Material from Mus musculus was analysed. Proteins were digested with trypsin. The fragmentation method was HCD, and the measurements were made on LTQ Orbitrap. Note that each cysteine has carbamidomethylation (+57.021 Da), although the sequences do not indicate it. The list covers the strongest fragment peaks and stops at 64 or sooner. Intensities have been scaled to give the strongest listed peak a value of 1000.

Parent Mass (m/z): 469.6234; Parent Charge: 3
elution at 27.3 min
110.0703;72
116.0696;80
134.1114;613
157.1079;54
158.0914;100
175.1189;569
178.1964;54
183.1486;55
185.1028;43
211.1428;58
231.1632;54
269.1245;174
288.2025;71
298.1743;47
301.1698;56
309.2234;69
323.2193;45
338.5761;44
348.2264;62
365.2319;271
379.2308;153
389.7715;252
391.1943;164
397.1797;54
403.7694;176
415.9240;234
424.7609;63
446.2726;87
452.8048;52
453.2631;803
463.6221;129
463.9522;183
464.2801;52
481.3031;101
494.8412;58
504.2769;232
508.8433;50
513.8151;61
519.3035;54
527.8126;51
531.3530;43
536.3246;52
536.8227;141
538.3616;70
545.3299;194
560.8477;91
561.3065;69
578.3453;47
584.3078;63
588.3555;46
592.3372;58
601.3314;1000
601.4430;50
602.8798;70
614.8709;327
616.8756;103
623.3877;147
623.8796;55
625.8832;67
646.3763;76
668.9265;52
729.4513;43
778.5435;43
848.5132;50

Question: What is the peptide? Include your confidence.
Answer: (me2+4)-ERQLSK(me2+4)PLSER (confidence 90%)

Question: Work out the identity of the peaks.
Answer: 134.11 a1, 157.11 y1-18, 158.09 y1-17, 175.12 y1, 183.15 int PL-28, 211.14 int PL, 298.17 int PLS, 301.17 y5(2+), 391.19 y3, 403.77 b6(2+), 415.92 y10(3+), 424.76 y7(2+), 446.27 b3, 463.62 parent-18(3+), 463.95 parent-17(3+), 481.30 y8(2+), 504.28 y4, 508.84 b8(2+), 536.32 y9-18(2+), 536.82 y9-17(2+), 545.33 y9(2+), 584.31 y5-17, 601.33 y5, 614.87 y10-17(2+), 616.88 b10(2+), 623.39 y10(2+), 646.38 b5, 848.51 y7